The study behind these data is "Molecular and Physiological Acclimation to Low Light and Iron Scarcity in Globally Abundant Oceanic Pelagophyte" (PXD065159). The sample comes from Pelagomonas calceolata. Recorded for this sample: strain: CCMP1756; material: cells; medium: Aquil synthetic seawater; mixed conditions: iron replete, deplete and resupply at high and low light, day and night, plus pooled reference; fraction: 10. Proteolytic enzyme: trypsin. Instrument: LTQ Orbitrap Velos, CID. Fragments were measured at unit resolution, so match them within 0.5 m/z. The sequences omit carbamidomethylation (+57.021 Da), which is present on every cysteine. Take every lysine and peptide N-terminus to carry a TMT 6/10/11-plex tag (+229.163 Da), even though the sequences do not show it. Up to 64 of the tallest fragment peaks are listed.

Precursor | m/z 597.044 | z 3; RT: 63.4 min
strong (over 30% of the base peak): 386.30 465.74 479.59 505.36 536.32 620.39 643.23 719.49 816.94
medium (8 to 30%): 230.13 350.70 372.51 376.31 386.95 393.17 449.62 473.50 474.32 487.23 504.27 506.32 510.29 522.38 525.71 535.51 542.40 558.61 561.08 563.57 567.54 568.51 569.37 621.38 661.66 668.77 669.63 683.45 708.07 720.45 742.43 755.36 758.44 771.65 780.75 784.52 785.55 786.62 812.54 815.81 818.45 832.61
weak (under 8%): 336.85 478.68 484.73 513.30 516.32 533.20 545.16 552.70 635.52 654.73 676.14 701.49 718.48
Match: KLAWLVDEK
Chance of being right: 99%
Explained intensity: 43%
Cleavages seen: 6 of 8
Measured neutral mass: 1788.110 Da
Order not shown by the fragments: K1-A3
Explained peaks:
376.31,y1+
386.30,b3++
479.59,b4++
505.36,y2+
506.32,y2+ iso1
510.29,y6++
536.32,b5++ or y7-H2O++
620.39,y3+
621.38,y3+ iso1
643.23,b7++
701.49,y4-H2O+
719.49,y4+
720.45,y4+ iso1
771.65,b3+
832.61,y5+